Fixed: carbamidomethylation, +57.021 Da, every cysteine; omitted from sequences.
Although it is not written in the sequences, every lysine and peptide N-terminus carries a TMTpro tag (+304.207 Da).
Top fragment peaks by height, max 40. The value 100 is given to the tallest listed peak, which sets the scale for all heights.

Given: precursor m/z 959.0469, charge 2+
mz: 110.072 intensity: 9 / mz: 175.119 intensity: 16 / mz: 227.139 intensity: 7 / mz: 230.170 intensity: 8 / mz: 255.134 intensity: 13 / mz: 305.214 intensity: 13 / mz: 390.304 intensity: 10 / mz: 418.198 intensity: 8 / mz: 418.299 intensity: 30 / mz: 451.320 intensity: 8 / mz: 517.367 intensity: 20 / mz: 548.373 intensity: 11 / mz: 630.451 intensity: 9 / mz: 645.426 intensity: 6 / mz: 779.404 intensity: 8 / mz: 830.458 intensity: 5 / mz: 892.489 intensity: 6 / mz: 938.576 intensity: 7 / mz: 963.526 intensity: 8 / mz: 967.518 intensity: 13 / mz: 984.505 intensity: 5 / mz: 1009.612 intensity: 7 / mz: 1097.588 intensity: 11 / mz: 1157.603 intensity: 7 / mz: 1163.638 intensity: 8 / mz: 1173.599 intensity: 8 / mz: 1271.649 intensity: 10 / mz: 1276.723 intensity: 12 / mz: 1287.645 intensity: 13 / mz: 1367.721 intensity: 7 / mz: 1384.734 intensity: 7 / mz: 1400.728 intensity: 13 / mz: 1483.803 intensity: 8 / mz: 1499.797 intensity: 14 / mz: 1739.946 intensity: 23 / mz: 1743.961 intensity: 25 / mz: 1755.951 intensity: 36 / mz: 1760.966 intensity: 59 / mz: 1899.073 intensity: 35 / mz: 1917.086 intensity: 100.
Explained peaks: 175.119 y1+, 779.404 y6+, 892.489 y7+, 963.526 y8+, 1173.599 y10+, 1287.645 y11+, 1400.728 y12+, 1499.797 y13+, 418.299 b1+, 517.367 b2+, 630.451 b3+, 390.304 a1+, 1917.086 p+, 110.072 immonium H, 305.214 intact tag
Ranking:
1. LVINGH(ox)AITVFQER (fair, 70%)

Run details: The sample comes from Python bivittatus. The sample: material: heart ventricle tissue; mixed: pooled feeding timepoints (TMT multiplex). The proteins had been digested by trypsin. MS used: Q Exactive HF-X. The software merged each recognised isotope cluster into one peak at charge 1.